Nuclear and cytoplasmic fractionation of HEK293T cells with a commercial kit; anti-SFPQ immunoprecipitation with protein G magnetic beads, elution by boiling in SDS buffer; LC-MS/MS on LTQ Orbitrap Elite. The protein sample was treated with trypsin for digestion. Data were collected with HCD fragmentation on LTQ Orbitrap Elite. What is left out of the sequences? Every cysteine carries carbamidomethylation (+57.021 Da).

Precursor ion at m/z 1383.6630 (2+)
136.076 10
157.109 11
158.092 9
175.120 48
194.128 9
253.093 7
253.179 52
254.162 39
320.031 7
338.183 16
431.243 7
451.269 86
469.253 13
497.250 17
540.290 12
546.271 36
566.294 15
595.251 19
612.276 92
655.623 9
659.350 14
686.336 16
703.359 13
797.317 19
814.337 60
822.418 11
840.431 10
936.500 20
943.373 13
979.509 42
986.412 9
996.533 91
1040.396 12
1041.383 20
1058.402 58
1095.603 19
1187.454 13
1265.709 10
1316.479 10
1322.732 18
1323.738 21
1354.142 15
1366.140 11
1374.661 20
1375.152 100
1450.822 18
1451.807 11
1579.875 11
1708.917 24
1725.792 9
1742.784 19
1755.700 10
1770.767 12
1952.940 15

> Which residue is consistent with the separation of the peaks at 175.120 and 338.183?
They sit 163.063 apart, and that matches tyrosine (Y) (residue mass 163.063).

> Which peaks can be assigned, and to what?
136.076 [immonium Y]; 157.109 [y1-H2O]; 158.092 [y1-NH3]; 175.120 [y1]; 253.093 [int. HD]; 254.162 [b2]; 338.183 [y2]; 431.243 [int. PPVH]; 451.269 [y3]; 469.253 [a4]; 497.250 [b4]; 546.271 [int. PPVHD]; 566.294 [y4]; 595.251 [b5-NH3]; 612.276 [b5]; 659.350 [int. PPVHDI]; 686.336 [y5-NH3]; 703.359 [y5]; 797.317 [b7-NH3]; 814.337 [b7]; 943.373 [b8]; 979.509 [y8-NH3]; 996.533 [y8]; 1040.396 [b9-H2O]; 1041.383 [b9-NH3]; 1058.402 [b9]; 1095.603 [y9]; 1187.454 [b10]; 1265.709 [y11]; 1316.479 [b11]; 1322.732 [y12]; 1323.738 [y12 13C]; 1374.661 [precursor-H2O++]; 1375.152 [precursor-NH3++]; 1450.822 [y13]; 1579.875 [y14]; 1708.917 [y15]; 1742.784 [a16]; 1770.767 [b16]

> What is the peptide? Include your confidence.
RPNEDSDEDEEKGAVVPPVHDIYR, probability 0.99

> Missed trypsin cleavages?
1 (after K12).

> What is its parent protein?
Cleavage stimulation factor subunit 3 (CSTF3, Q12996), residues 686 to 709.

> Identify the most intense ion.
The signal at m/z 1375.152 corresponds to precursor-NH3++, namely the whole peptide after loss of ammonia.

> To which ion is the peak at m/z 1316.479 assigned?
Peak at m/z 1316.479, assigned b11: the first 11 residues (RPNEDSDEDEE), charge 1+.